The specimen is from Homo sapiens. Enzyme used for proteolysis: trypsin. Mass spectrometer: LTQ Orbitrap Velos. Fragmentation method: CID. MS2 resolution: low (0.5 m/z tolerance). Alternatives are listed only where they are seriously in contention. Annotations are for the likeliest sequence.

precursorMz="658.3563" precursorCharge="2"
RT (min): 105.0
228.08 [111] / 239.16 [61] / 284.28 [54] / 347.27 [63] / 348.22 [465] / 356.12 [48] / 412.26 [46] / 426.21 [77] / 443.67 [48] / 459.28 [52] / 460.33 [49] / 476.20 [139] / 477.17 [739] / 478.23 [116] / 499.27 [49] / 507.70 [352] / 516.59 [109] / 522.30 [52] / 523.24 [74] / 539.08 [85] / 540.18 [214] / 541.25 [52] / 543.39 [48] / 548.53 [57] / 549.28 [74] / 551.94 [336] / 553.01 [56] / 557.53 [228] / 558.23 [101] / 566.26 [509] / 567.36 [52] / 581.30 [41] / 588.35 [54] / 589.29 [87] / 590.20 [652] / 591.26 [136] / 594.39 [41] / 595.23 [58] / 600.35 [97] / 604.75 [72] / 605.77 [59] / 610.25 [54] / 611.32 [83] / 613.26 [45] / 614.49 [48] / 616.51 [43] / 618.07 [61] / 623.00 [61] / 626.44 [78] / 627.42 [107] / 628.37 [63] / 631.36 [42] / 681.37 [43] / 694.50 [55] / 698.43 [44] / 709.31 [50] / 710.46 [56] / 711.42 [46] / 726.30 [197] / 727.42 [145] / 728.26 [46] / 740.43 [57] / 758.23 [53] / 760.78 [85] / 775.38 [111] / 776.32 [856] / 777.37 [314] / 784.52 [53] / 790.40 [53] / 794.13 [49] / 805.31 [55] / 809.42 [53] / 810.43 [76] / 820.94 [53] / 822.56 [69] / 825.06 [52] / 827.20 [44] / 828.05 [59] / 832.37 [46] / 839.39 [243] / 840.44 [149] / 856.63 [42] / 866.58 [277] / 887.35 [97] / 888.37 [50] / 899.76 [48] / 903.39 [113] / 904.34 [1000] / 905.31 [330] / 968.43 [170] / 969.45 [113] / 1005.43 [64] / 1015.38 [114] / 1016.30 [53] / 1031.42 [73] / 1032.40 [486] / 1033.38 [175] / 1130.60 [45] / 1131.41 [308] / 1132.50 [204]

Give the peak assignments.
348.22 y2; 412.26 b4; 477.17 y3; 478.23 y3 iso1; 516.59 y7++; 522.30 b5-H2O; 523.24 b5-NH3; 540.18 b5; 541.25 b5 iso1; 566.26 y8++; 590.20 y4; 591.26 y4 iso1; 709.31 b6-NH3; 726.30 b6; 758.23 y5-H2O; 776.32 y5; 777.37 y5 iso1; 839.39 b7; 840.44 b7 iso1; 887.35 y6-NH3; 888.37 y6-NH3 iso1; 904.34 y6; 905.31 y6 iso1; 968.43 b8; 969.45 b8 iso1; 1015.38 y7-NH3; 1016.30 y7-NH3 iso1; 1032.40 y7; 1033.38 y7 iso1; 1131.41 y8; 1132.50 y8 iso1

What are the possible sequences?
AIVQQWLEYR[Label:13C(6)15N(4)] [confident]

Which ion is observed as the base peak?
Assignment for m/z 904.34: y6, i.e. the last 6 residues (QWLEYR), charge 1+.

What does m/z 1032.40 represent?
m/z 1032.40 is y7: the last 7 residues (QQWLEYR), charge 1+.

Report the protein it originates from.
Eukaryotic translation elongation factor 1 epsilon-1 (EEF1E1, O43324), residues 69 to 78.